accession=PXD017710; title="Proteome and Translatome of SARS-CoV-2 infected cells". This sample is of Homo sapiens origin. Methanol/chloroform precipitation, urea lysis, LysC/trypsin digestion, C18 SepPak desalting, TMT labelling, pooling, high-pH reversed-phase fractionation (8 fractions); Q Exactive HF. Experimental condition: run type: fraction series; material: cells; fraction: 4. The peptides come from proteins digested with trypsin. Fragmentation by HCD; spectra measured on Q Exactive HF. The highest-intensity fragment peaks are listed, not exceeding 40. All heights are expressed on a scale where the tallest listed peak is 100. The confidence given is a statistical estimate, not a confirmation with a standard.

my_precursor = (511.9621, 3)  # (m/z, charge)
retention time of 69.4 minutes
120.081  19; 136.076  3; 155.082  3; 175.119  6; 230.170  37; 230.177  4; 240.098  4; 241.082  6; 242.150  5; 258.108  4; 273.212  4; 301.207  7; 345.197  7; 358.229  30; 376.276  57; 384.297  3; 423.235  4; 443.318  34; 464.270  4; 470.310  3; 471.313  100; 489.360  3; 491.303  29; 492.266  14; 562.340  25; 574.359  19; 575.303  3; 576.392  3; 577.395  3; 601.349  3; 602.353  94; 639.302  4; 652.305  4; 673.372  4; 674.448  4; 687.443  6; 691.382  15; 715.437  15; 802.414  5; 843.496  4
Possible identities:
- [+229.1629]-AGLMLQEADK[+229.1629] 0.99
PTMs: a TMT 6/10/11-plex tag on the N-terminus and a TMT 6/10/11-plex tag on K10 | Elemental formula: C61[13C]8H118N14[15N]2O20S | Precursor error: +0.4 ppm | Share of listed intensity explained: 83% | Bond coverage: 9 of 9 | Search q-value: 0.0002 | Source protein: Plastin-1 (PLS1, Q14651) | Location: 335-344 | Order not shown by the fragments: none
Labelled peaks: 471.313: b3; 602.353: b4; 376.276: y1; 230.170: cleaved tag; 443.318: a3; 358.229: b2; 491.303: y2; 562.340: y3; 574.359: a4; 691.382: y4; 715.437: b5; 301.207: b1; 687.443: a5; 802.414: y5-NH3; 242.150: int. LQ; 673.372: y4-H2O; 843.496: b6; 258.108: int. QE; 273.212: a1; 240.098: int. QE-H2O